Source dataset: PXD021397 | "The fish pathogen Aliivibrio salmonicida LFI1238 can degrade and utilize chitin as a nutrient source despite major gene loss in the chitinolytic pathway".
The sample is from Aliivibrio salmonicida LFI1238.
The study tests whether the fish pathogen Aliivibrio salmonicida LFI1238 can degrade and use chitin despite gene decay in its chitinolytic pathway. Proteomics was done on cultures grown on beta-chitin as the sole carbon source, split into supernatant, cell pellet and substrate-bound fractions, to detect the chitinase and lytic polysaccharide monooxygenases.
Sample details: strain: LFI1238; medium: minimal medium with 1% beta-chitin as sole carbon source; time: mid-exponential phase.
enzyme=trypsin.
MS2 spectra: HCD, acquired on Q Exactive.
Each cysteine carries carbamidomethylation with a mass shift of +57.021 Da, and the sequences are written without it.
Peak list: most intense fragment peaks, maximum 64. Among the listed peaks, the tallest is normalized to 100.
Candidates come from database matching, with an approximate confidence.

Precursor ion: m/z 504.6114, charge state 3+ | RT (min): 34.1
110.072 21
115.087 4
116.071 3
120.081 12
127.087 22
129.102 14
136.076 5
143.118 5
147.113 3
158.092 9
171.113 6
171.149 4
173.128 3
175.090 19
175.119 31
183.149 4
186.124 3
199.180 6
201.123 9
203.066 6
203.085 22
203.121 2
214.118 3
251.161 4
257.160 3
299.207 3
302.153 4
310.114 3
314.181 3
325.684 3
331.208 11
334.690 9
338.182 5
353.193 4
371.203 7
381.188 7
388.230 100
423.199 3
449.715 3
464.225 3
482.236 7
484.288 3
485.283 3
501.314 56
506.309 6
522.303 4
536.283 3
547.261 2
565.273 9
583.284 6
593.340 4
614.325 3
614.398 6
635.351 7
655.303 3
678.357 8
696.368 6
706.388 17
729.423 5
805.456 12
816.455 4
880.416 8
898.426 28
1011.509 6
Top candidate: GSVHTTISDILGGVR (99%)
Modified residues: none
Precursor mass error: +1.3 ppm
Share of listed intensity explained: 65%
Bond coverage: 10 of 14
Protein: GMP reductase (guaC, B6ERC3)
Position in protein: 299-313
Protein's organism: Aliivibrio salmonicida
Peak assignments: 110.072 is H immonium | 143.118 is int LG-28 | 158.092 is y1-17 | 171.113 is int LG | 173.128 is int IS-28 | 175.119 is y1 | 201.123 is int IS | 203.066 is int SD | 214.118 is int GGV | 251.161 is y5^2+ | 257.160 is y2-17 | 314.181 is y3-17 | 331.208 is y3 | 338.182 is int VHT | 353.193 is a4 | 371.203 is y4-17 | 381.188 is b4 | 388.230 is y4 | 449.715 is b9^2+ | 464.225 is b5-18 | 482.236 is b5 | 484.288 is y5-17 | 501.314 is y5 | 565.273 is b6-18 | 583.284 is b6 | 614.398 is y6 | 678.357 is b7-18 | 696.368 is b7 | 729.423 is y7 | 816.455 is y8 | 880.416 is b9-18 | 898.426 is b9 | 1011.509 is b10
Apparently also in the isolation window: AMVAEFLAR (2+, m/z 504.27): 203.085 is b2 | 302.153 is b3 | 506.309 is y4 | 635.351 is y5 | 706.388 is y6 | 805.456 is y7